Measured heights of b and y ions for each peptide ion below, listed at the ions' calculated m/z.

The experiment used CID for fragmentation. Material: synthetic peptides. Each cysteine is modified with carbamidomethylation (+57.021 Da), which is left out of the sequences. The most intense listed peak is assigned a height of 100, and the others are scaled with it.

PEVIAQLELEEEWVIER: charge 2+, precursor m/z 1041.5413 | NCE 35
304.162: 5.0 y2, 326.171: 12.0 b3, 417.246: 25.0 y3, 439.255: 14.0 b4, 510.292: 11.0 b5, 516.314: 22.0 y4, 638.351: 22.0 b6, 702.393: 39.0 y5, 751.435: 30.0 b7, 822.417: 1.0 y13^2,
831.436: 28.0 y6, 878.959: 3.0 y14^2, 880.477: 36.0 b8, 928.494: 2.0 y15^2, 960.479: 59.0 y7, 993.562: 33.0 b9, 1089.521: 72.0 y8, 1122.604: 28.0 b10, 1202.605: 73.0 y9, 1251.647: 16.0 b11,
1331.648: 100.0 y10, 1380.689: 25.0 b12, 1444.732: 69.0 y11, 1566.769: 16.0 b13, 1572.790: 41.0 y12, 1643.828: 48.0 y13, 1665.837: 25.0 b14, 1756.912: 13.0 y14, 1778.921: 12.0 b15, 1855.980: 3.0 y15,
1907.964: 5.0 b16

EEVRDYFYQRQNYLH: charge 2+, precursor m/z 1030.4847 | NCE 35
514.262: 4.0 b4, 629.289: 24.0 b5, 674.326: 1.0 y5, 693.826: 2.0 b10^2, 757.855: 3.0 b11^2, 773.857: 2.0 y11^2, 792.352: 2.0 b6, 814.876: 4.0 b12^2, 830.427: 3.0 y6, 896.408: 8.0 b13^2,
901.442: 100.0 y13^2, 939.421: 13.0 b7, 952.950: 64.0 b14^2, 958.485: 4.0 y7, 965.963: 7.0 y14^2, 1102.484: 3.0 b8, 1121.549: 2.0 y8, 1230.543: 3.0 b9, 1268.617: 2.0 y9, 1386.644: 2.0 b10,
1431.680: 26.0 y10, 1546.707: 3.0 y11

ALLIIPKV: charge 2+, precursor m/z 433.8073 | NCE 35
185.128: 45.0 b2, 246.181: 4.0 y2, 285.205: 2.0 y5^2, 298.213: 46.0 b3, 341.747: 70.0 y6^2, 343.234: 37.0 y3, 375.268: 100.0 b7^2, 398.289: 12.0 y7^2, 411.297: 64.0 b4, 456.318: 55.0 y4,
524.381: 30.0 b5, 569.402: 75.0 y5, 621.433: 5.0 b6, 682.486: 95.0 y6, 749.528: 46.0 b7